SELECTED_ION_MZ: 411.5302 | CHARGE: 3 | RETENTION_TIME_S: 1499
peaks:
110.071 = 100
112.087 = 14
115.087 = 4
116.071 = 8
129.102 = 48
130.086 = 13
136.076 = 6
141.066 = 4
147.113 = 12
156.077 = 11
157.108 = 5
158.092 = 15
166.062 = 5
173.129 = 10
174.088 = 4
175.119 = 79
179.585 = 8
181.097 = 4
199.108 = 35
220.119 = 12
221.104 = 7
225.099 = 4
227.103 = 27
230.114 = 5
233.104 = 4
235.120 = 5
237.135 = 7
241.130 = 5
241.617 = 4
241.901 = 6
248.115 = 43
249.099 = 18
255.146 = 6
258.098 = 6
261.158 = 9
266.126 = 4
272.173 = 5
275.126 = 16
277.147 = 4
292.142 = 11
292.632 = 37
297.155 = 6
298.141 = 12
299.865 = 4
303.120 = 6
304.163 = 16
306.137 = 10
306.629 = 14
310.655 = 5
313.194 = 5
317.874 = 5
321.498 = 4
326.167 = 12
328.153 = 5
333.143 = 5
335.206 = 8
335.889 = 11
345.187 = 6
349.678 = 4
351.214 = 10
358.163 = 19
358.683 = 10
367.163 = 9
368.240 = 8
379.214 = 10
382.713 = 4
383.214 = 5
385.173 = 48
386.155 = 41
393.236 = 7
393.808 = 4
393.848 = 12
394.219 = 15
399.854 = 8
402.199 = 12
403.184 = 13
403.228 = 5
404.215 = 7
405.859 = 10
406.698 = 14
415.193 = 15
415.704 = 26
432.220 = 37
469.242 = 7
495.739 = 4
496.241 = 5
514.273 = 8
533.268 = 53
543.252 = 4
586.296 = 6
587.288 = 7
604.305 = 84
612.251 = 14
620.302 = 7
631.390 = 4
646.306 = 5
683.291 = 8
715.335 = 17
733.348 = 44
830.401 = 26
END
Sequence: QHHPEATQER
P(correct): 99%
Next best: none found
Modifications: none
Share of listed intensity explained: 62%
Cleavages seen: 8 of 9
Residues the ladder does not order: Q1-H2
Annotation:
| m/z | ion |
|---|---|
| 110.07 | imm(H) |
| 112.09 | imm(R-NH3) |
| 157.11 | y1-H2O |
| 158.09 | y1-NH3 |
| 175.12 | y1 |
| 199.11 | internal PE-CO |
| 227.10 | internal PE |
| 230.11 | internal TQ |
| 235.12 | internal HP |
| 241.62 | b4-H2O²⁺ |
| 248.12 | b2-H2O |
| 249.10 | b2-NH3 |
| 266.13 | b2 |
| 275.13 | internal HH |
| 298.14 | internal PEA |
| 304.16 | y2 |
| 306.14 | b5-H2O²⁺ |
| 306.63 | b5-NH3²⁺ |
| 385.17 | b3-H2O |
| 386.16 | b3-NH3 |
| 403.18 | b3 |
| 405.86 | p-NH3³⁺ |
| 406.70 | y7-H2O²⁺ |
| 415.19 | y3-NH3 |
| 415.70 | y7²⁺ |
| 432.22 | y3 |
| 533.27 | y4 |
| 586.30 | y5-H2O |
| 604.31 | y5 |
| 612.25 | b5-NH3 |
| 683.29 | b6-NH3 |
| 715.34 | y6-H2O |
| 733.35 | y6 |
| 830.40 | y7 |

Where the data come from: Enzyme used for proteolysis: trypsin. Measured on Orbitrap Exploris 480 (HCD).